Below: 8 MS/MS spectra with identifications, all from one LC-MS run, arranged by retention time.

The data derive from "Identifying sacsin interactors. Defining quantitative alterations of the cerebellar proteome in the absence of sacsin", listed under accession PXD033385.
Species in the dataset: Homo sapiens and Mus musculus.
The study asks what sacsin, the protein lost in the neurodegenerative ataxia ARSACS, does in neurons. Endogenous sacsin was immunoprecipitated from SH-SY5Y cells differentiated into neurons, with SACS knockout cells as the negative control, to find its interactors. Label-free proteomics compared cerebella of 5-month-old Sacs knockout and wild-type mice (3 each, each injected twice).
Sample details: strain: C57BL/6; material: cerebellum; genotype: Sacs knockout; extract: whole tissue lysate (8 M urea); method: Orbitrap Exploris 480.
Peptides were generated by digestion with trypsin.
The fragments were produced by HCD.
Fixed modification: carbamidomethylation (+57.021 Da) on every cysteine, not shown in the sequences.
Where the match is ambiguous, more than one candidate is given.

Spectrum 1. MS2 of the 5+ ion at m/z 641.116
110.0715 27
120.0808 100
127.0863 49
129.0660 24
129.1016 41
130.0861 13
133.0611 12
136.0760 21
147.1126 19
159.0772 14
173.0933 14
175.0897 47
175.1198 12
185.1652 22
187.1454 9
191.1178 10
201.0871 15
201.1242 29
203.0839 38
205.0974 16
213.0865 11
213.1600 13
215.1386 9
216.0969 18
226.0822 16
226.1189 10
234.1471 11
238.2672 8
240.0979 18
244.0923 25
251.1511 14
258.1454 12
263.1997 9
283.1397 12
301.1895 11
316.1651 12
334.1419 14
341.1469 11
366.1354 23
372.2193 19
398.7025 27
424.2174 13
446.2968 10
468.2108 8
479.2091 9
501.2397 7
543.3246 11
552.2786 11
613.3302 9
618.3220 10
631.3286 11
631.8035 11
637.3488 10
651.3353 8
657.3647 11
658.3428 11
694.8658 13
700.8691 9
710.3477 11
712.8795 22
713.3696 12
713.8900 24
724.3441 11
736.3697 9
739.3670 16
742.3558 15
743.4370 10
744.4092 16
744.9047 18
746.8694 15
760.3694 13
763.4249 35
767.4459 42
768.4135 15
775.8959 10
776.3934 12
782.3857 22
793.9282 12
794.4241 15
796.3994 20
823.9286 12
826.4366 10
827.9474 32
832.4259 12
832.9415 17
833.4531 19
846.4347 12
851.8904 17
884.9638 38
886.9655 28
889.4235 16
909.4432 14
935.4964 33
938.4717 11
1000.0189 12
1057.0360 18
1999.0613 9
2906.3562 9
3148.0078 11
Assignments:
120.0808  immonium F
175.0897  a2
767.4459  y7
129.1016  y1-H2O
203.0839  b2
884.9638  y15++
763.4249  y13++
935.4964  y16++
827.9474  y14++
110.0715  immonium H
713.8900  y12++
147.1126  y1
1057.0360  y18++
889.4235  b9
742.3558  b8
130.0861  y1-NH3
316.1651  b3
1000.0189  y17++
283.1397  internal-PGQ
258.1454  internal-LSG
234.1471  y2
724.3441  b8-H2O
446.2968  y4
1999.0613  y17
215.1386  y4-NH3++
Best candidate: AMLSGPGQFAENETNEVNFREIPSHVLSK (0.99)
Elemental formula: C139H217N39O46S

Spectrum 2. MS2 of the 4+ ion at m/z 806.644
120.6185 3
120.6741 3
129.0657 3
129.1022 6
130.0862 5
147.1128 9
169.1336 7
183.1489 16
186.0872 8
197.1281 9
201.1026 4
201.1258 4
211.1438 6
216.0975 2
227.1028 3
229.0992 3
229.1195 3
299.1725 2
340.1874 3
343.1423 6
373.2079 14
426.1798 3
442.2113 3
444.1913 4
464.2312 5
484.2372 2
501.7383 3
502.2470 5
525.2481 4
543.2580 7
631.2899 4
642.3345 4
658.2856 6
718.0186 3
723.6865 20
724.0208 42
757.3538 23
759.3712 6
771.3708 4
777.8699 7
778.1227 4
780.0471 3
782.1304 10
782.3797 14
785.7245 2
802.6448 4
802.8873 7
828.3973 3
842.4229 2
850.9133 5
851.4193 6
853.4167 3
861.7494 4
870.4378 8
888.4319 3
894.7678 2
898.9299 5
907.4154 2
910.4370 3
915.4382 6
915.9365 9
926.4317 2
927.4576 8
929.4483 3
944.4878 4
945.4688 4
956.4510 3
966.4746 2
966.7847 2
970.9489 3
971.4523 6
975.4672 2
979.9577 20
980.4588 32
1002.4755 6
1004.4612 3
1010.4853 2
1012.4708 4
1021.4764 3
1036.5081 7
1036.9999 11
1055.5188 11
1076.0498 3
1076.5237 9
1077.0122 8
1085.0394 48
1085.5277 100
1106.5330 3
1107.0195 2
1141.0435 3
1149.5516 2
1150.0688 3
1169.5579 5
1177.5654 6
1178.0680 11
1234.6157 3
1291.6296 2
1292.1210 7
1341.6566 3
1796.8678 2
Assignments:
1085.0394  y18++
724.0208  y18+++ 13C
980.4588  y16++ 13C
757.3538  b7
979.9577  y16++
723.6865  y18+++
373.2079  y3
1178.0680  y20++ 13C
1055.5188  b10
915.9365  y15++ 13C
1076.5237  y18-NH3++
147.1128  y1
197.1281  b2
870.4378  b8
927.4576  b9
1036.5081  y17++
169.1336  a2
543.2580  b5
1177.5654  y20++
129.1022  y1-H2O
971.4523  y16-NH3++
851.4193  y14++ 13C
658.2856  internal-PMNTVD
1002.4755  y9
343.1423  internal-PMN
915.4382  y15++
464.2312  y8-H2O++
850.9133  y14++
502.2470  y4
130.0862  y1-NH3
642.3345  b6
444.1913  internal-PMNT
631.2899  y5
525.2481  b5-H2O
340.1874  internal-PIE
888.4319  y7
970.9489  y16-H2O++
501.7383  y9++
853.4167  b8-NH3
910.4370  b9-NH3
442.2113  b4
299.1725  internal-LGQ
1291.6296  y22++
484.2372  y4-H2O
Best candidate: VPMNTVDLGQPIEEWRDLQGGEKEEPEK (0.99)
Elemental formula: C139H219N37O49S

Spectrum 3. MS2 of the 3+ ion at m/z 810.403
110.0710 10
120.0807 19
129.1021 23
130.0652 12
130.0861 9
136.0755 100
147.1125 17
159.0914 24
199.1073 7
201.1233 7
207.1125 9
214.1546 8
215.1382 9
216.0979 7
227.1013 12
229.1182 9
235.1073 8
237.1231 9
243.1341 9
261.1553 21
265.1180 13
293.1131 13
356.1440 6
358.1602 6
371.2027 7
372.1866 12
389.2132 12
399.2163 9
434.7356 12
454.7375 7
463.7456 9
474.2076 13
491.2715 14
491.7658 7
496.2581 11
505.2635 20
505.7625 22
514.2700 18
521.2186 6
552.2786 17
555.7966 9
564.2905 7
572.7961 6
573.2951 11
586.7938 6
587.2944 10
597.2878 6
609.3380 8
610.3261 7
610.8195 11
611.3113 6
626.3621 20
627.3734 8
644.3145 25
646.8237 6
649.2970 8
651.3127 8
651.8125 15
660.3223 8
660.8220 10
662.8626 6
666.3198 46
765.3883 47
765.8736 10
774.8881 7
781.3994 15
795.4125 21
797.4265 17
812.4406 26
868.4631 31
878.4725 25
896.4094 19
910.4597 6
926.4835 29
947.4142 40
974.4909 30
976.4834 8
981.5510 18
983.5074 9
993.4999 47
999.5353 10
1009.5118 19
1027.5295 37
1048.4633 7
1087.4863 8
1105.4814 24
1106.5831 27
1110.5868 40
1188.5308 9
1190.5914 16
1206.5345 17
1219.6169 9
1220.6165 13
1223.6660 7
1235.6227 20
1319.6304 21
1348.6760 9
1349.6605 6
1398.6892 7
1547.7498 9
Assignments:
947.4142  y8
1110.5868  b10
868.4631  b8
1105.4814  y10
129.1021  y1-H2O
1319.6304  y12
981.5510  b9
147.1125  y1
1206.5345  y11
797.4265  b7
491.2715  b9++
474.2076  y8++
434.7356  b8++
130.0861  y1-NH3
1188.5308  y11-H2O
555.7966  b10++
399.2163  b7++
651.3127  y12-H2O++
1087.4863  y10-H2O
1223.6660  b11
1048.4633  y9
356.1440  internal-PEE
662.8626  b12++
910.4597  b17-H2O++
Best candidate: RNGLLNEALELTGTPEEEQMGK (0.90)
Elemental formula: C101H169N29O38S

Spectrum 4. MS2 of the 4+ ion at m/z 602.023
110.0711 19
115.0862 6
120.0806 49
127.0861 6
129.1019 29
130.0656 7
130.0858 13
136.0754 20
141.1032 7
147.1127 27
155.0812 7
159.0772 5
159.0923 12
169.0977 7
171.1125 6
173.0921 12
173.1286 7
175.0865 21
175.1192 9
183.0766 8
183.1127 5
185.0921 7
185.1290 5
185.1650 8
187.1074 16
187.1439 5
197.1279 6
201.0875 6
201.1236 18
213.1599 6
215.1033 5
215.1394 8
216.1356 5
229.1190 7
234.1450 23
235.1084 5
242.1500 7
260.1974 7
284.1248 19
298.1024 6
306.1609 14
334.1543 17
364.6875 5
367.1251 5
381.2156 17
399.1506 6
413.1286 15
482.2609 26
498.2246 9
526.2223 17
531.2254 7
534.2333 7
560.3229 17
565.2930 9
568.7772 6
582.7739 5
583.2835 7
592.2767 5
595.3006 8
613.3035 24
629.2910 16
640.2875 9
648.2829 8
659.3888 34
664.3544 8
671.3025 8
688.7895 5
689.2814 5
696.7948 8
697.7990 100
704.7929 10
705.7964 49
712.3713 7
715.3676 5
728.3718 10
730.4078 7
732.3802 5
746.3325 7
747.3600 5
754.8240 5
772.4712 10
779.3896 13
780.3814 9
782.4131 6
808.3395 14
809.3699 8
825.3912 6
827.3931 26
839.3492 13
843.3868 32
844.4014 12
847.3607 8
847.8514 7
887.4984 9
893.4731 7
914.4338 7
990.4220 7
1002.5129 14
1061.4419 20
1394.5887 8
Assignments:
697.7990  b11++
120.0806  immonium F
843.3868  y7
129.1019  y1-H2O
147.1127  y1
482.2609  y4
234.1450  y2
284.1248  internal-DPA
110.0711  immonium H
381.2156  y3
334.1543  b2
526.2223  b8++
629.2910  y5
306.1609  a2
808.3395  b6
130.0858  y1-NH3
779.3896  y7-CH4SO
839.3492  b14++
159.0923  immonium W
728.3718  y6
640.2875  b10++
671.3025  b5
1394.5887  b11
746.3325  b12++
914.4338  y8
399.1506  internal-DDPA
825.3912  y7-H2O
688.7895  b11-H2O++
582.7739  b9++
364.6875  y6++
216.1356  y2-H2O
Best candidate: FWAHEHWGLDDPADVM(+15.99)TFSK (0.99)
Elemental formula: C111H149N27O32S

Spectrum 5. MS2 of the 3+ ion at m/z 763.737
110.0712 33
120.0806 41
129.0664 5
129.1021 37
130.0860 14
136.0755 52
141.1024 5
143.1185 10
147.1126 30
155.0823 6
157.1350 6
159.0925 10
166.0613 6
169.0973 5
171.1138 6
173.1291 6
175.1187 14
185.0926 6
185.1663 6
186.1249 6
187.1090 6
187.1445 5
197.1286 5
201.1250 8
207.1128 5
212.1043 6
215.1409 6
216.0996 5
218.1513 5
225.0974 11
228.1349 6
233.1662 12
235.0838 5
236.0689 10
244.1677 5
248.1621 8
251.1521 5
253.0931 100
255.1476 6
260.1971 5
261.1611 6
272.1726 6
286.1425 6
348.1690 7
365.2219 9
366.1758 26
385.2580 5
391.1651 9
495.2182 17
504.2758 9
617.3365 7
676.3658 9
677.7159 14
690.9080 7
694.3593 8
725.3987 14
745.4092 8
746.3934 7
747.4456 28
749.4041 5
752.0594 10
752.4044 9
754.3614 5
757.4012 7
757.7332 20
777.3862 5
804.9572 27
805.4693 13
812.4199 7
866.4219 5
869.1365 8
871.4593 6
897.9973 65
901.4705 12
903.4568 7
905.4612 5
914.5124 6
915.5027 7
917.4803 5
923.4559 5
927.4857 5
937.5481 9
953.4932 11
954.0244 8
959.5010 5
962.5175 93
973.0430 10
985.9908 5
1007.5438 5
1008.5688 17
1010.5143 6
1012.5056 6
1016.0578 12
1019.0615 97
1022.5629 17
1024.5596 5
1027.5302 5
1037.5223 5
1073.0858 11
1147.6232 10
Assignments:
253.0931  b2
1019.0615  y17++
962.5175  y16++
897.9973  y15++
110.0712  immonium H
747.4456  y13++
804.9572  y14++
366.1758  b3
757.7332  precursor-H2O+++
495.2182  b4
725.3987  y18+++
175.1187  y1
225.0974  a2
159.0925  immonium W
937.5481  y8
201.1250  internal-TV
690.9080  y12++
348.1690  b3-H2O
255.1476  y2-NH3
215.1409  internal-LT
272.1726  y2
173.1291  internal-TV-CO
187.1090  internal-VS
228.1349  internal-LN
187.1445  internal-LT-CO
235.0838  b2-H2O
385.2580  y3
251.1521  internal-HL
197.1286  internal-LT-H2O
169.0973  internal-VS-H2O
Best candidate: DHLEWDLTVSRPLNVELPR (0.99)
Elemental formula: C102H161N29O31

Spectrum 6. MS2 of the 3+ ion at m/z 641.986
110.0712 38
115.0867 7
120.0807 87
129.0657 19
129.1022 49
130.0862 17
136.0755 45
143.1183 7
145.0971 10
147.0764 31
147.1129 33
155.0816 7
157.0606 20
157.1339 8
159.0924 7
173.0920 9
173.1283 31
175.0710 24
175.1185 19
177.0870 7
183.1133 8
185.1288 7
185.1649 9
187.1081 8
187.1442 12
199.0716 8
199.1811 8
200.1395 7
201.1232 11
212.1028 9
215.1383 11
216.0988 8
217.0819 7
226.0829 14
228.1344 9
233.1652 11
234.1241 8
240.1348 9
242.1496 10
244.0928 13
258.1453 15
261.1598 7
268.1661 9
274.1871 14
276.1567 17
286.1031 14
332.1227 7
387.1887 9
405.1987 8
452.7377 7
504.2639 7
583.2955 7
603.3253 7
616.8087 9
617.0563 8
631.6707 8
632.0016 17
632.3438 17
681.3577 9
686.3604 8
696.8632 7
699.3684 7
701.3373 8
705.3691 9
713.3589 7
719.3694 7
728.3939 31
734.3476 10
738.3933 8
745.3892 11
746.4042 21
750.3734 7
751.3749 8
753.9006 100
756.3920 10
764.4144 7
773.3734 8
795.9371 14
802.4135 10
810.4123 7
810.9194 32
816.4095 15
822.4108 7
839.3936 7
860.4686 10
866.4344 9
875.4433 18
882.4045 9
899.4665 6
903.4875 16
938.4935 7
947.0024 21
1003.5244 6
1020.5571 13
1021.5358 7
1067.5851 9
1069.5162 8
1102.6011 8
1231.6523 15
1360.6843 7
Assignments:
753.9006  y12++
120.0807  immonium F
129.1022  y1-H2O
147.1129  y1
810.9194  y13++
147.0764  a2
175.0710  b2
746.4042  y6-H2O
157.0606  b2-H2O
875.4433  y14++
276.1567  y2
130.0862  y1-NH3
903.4875  y7-NH3
258.1453  y2-H2O
286.1031  b3-H2O
745.3892  y12-NH3++
802.4135  y13-NH3++
705.3691  y11++
1067.5851  y8
387.1887  y3-H2O
866.4344  y14-H2O++
405.1987  y3
751.3749  b13-H2O++
764.4144  y6
696.8632  y11-NH3++
504.2639  y4
Best candidate: SSENPNEVFRFLVEEK (0.99)
Elemental formula: C85H130N22O29

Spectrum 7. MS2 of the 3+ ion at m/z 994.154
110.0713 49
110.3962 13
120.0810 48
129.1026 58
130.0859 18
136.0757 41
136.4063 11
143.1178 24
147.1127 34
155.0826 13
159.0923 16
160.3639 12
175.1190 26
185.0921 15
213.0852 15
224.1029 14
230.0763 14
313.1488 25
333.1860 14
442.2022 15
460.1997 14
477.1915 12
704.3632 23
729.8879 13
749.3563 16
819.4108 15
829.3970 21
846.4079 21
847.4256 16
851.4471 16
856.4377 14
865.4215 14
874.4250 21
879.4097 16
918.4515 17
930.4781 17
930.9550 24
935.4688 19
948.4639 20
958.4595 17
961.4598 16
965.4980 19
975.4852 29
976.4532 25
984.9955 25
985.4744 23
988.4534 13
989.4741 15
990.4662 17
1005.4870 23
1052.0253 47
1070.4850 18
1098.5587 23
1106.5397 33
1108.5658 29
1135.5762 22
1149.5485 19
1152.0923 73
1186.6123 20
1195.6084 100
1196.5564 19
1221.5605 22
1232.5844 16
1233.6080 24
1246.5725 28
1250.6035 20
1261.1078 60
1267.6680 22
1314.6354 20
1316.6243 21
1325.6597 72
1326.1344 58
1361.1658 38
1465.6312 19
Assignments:
1195.6084  b23++
1152.0923  y21++
1325.6597  y24++
1261.1078  y23++
1052.0253  y19++
1361.1658  y25++
1106.5397  y10
1108.5658  y20++
175.1190  y1
313.1488  b4-H2O
930.9550  y17++
704.3632  y6
1005.4870  y9
1221.5605  y11
1316.6243  y24-H2O++
1186.6123  y22-H2O++
918.4515  y8
460.1997  b5
333.1860  y3
988.4534  y9-NH3
Best candidate: TGTAEMSSILEERILGADTSVDLEETGR (0.99)
Elemental formula: C122H206N34O50S

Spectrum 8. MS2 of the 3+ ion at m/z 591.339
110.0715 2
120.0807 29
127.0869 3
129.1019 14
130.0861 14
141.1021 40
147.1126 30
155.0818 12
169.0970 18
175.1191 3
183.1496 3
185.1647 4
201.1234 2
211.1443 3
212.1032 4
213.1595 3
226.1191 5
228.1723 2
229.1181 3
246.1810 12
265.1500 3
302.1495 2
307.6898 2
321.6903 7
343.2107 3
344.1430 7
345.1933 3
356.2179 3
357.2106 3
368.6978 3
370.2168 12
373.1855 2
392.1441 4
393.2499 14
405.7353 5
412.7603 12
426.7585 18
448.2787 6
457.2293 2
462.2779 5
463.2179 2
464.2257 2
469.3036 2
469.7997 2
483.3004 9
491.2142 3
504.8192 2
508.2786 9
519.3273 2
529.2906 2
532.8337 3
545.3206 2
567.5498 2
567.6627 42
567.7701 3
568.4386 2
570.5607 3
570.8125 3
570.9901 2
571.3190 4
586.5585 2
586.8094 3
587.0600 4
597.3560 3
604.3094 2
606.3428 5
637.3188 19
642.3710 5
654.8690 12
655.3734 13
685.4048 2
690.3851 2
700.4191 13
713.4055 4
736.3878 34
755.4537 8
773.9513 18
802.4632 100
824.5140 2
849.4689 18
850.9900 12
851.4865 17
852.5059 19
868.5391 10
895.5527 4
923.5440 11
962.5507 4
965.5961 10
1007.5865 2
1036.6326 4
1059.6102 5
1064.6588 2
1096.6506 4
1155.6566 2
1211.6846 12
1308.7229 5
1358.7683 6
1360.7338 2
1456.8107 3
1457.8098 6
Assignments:
802.4632  y14++
567.6627  y15+++
141.1021  a2
736.3878  y6
147.1126  y1
120.0807  immonium F
637.3188  y5
169.0970  b2
849.4689  y7
773.9513  y13++
851.4865  y15++ 13C
129.1019  y1-H2O
130.0861  y1-NH3
393.2499  y3
700.4191  y12++
246.1810  y2
850.9900  y15++
155.0818  internal-PG
923.5440  b9
508.2786  y4
344.1430  internal-VED
1059.6102  y9
405.7353  b8++
462.2779  b9++
642.3710  internal-PGFARL
226.1191  b3
962.5507  y8
185.1647  internal-IV-CO
392.1441  internal-EDF
1036.6326  b10
713.4055  b7
895.5527  a9
127.0869  internal-PG-CO
491.2142  internal-VEDF
345.1933  a4
211.1443  internal-LP
229.1181  internal-VE
357.2106  b7++
368.6978  y6++
183.1496  internal-LP-CO
213.1595  internal-IV
201.1234  internal-VE-CO
1155.6566  y10-NH3
302.1495  internal-PGF
457.2293  internal-IVED
690.3851  b13++
373.1855  b4
529.2906  internal-PGFAR
228.1723  y2-H2O
Best candidate: APGFARLPLIVEDFVK (0.99)
Elemental formula: C85H134N20O21